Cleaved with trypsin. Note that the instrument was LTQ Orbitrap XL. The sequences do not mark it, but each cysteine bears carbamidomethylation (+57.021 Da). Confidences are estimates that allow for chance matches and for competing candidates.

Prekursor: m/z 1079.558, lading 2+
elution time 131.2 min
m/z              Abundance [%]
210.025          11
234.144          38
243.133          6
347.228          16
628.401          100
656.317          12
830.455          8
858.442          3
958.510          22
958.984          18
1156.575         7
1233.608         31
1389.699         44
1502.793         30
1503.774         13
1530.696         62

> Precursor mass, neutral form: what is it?
2157.101 Da, where the mass equals 2 times (m/z − 1.00728).

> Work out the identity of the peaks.
y2 234.144, b2 243.133, y3 347.228, y6 628.401, b7 656.317, y8 830.455, y17 2+ 858.442, y19 2+ 958.510, y11 1233.608, y13 1389.699, y14 1502.793, b15 1530.696

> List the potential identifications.
LEAEGGVLGVCDKSDPALISK [fairly confident, 90%]

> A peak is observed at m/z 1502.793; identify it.
m/z 1502.793 = y14; the last 14 residues (LGVCDKSDPALISK), charge 1+.

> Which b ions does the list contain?
b2, b7 and b15.